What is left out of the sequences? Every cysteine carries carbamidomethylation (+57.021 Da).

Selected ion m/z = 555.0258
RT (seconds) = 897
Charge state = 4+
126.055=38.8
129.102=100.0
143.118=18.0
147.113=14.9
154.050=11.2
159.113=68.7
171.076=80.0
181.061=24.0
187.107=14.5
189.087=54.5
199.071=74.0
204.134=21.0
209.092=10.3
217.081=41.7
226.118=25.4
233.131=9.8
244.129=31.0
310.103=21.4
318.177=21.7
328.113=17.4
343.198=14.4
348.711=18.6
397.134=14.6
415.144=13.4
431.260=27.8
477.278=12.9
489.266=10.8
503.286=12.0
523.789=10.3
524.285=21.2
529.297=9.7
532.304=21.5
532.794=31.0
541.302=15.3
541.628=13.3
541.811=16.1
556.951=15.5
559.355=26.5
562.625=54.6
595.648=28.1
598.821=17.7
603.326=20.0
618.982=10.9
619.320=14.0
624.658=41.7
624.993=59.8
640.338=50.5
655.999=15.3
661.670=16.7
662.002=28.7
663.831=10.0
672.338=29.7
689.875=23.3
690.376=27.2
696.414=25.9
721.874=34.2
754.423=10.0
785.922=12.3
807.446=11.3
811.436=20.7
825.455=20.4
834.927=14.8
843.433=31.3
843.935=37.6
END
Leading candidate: ESESVDKVM[Oxidation]DQKEHKLNGK [firm]
Calculated monoisotopic mass: 2216.0743 Da
From protein: Heterogeneous nuclear ribonucleoprotein D0 (HNRNPD, Q14103)
Residues: 147-165
Organism: Homo sapiens
Measured neutral mass: 2216.074 Da
Order not fixed by the main ion series: E1-S2, D10-Q11
Identified fragments: y(1)-H2O 129.102, b(2)-H2O 199.071, y(16)+++ isotope 624.993, y(14)+++ 562.625, a(2) 189.087, y(11)-CH4SO++ 640.338, b(2) 217.081, y(16)+++ 624.658, y(14)++ isotope 843.935, y(12)++ 721.874, y(14)++ 843.433, int(DK) 244.129, y(9)-NH3++ 532.794, y(11)++ 672.338, y(15)+++ 595.648, y(4) 431.260, y(12)-CH4SO++ isotope 690.376, y(5) 559.355, y(6) 696.414, y(12)-CH4SO++ 689.875, y(3) 318.177, y(9)-H2O++ 532.304, y(13)+++ 524.285, y(2) 204.134, y(14)-CH4SO++ 811.436, y(7) 825.455, y(6)++ 348.711, y(10)++ 598.821, b(3)-H2O 328.113, y(1) 147.113, y(14)-NH3++ 834.927, y(2)-NH3 187.107, int(VDK) 343.198, b(4)-H2O 415.144, y(8)++ 477.278, y(13)++ 785.922, y(7)-H2O 807.446, y(11)-NH3++ 663.831

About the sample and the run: Organism(s): Homo sapiens. Sample details: clinical group: histologically normal; time: fetal; material: testis; extract: basic reversed-phase peptide fractionation; method: basic reversed-phase fractionation, LTQ Orbitrap Elite; fraction: 09. Proteins were proteolysed with trypsin. MS/MS fragmentation: HCD.